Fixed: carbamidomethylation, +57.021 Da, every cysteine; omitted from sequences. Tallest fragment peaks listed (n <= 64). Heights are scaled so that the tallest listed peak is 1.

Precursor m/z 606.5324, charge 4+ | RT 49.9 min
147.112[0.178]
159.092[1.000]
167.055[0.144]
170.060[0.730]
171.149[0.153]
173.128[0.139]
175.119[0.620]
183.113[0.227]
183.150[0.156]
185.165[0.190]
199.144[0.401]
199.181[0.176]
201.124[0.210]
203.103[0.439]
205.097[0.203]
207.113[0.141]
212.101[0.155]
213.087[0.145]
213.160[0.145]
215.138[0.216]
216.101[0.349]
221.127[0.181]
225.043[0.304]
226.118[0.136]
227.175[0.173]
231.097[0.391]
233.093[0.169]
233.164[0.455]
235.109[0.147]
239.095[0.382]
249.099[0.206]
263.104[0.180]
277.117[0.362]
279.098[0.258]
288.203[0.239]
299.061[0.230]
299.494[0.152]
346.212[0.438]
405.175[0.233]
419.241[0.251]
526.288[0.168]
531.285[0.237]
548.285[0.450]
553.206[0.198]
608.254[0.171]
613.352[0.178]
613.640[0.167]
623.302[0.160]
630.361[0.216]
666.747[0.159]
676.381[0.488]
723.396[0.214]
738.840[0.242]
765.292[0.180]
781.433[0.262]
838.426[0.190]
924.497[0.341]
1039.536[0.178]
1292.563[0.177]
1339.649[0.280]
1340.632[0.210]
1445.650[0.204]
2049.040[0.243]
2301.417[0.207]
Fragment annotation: 175.12 is y1 +R, 288.20 is y2 +L, 419.24 is y3 +M, 548.29 is y4 +E, 676.38 is y5 +K, 924.50 is y7 +TF, 405.18 is int EQF, 159.09 is imm. W
Interpretation: WEQFEVQHGNEDTFKEMLR
Certainty: 0.99
Formula: C107H155N29O34S
Calculated monoisotopic mass: 2422.1012 Da
Precursor mass error: -0.3 ppm
Bond coverage: 6 of 18
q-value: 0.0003
Measured neutral mass: 2422.100 Da

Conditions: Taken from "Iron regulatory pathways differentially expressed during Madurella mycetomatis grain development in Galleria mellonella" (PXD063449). organism=Madurella mycetomatis. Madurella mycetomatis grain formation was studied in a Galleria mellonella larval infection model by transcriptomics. The sample: strain: MM55; material: mycelia; treatment: iron limitation; time: 7 days; medium: iron-deplete yeast nitrogen base with glucose and glutamine, pH 6.5; extract: SDS lysate, FASP tryptic digest. Protease: trypsin. These are HCD spectra acquired on Q Exactive.